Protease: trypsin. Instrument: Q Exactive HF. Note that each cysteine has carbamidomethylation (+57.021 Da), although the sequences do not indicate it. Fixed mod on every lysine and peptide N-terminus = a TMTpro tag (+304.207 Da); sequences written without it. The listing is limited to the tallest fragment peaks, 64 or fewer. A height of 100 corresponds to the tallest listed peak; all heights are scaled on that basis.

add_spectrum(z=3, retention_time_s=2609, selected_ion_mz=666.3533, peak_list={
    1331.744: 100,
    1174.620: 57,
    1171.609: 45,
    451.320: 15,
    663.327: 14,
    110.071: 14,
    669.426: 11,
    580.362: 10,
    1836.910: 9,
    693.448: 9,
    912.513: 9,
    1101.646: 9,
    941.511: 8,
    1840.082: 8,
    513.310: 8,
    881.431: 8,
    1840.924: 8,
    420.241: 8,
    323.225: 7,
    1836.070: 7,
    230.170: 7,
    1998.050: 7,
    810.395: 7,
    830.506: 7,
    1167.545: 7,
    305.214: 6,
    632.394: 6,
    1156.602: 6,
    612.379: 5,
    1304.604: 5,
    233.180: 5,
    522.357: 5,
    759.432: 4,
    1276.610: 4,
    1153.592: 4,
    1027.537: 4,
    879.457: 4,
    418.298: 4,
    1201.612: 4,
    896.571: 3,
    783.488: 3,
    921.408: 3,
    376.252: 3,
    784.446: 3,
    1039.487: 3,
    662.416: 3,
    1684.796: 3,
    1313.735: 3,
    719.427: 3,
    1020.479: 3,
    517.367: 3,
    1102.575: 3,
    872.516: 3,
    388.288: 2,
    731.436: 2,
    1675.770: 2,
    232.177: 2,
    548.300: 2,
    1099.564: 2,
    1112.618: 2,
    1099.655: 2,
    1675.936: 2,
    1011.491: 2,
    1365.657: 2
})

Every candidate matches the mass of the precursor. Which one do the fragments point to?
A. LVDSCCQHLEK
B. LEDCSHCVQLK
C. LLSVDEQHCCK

A, which is LVDSCCQHLEK. Matched b and y ions by option: 13 for A, 2 for B and 2 for C.

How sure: firm
Identified fragments: 110.071 H immonium; 305.214 tag ion; 418.298 b1; 451.320 y1; 517.367 b2; 580.362 y2; 632.394 b3; 693.448 y3; 719.427 b4; 830.506 y4; 879.457 b5; 1011.491 a6; 1039.487 b6; 1167.545 b7; 1276.610 a8; 1304.604 b8; 1365.657 y8